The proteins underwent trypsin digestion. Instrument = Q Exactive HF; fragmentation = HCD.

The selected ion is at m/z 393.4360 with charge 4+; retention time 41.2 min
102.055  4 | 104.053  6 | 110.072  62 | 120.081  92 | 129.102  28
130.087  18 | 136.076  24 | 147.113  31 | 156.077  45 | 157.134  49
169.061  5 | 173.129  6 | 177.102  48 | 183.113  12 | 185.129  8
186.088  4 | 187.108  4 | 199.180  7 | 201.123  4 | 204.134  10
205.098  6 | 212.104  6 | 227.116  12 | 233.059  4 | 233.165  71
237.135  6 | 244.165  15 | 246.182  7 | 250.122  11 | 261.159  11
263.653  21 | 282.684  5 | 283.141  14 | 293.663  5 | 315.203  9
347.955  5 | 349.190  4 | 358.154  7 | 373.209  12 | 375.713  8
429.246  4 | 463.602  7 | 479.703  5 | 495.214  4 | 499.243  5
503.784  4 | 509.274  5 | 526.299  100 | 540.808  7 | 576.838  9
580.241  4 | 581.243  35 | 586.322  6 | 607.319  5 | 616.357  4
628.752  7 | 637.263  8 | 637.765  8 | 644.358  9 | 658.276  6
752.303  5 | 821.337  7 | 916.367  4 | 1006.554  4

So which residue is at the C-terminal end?
That is histidine (H).

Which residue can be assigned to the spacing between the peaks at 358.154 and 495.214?
The spacing comes out at 137.060. That corresponds to histidine (H), residue mass 137.059.

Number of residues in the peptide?
Peptide length = 13 residues.

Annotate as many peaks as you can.
m/z 104.053: imm. M
m/z 110.072: imm. H
m/z 136.076: imm. Y
m/z 156.077: y1
m/z 157.134: a2
m/z 185.129: b2
m/z 227.116: y2
m/z 358.154: y3
m/z 479.703: y7^2+
m/z 495.214: y4
m/z 509.274: b5-NH3
m/z 526.299: b5
m/z 580.241: y9^2+
m/z 628.752: y10-NH3^2+
m/z 637.263: y10^2+
m/z 637.765: y10^2+ 13C
m/z 658.276: y5
m/z 821.337: y6

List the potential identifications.
ALLNNSHYYHMAH
P(correct): 0.99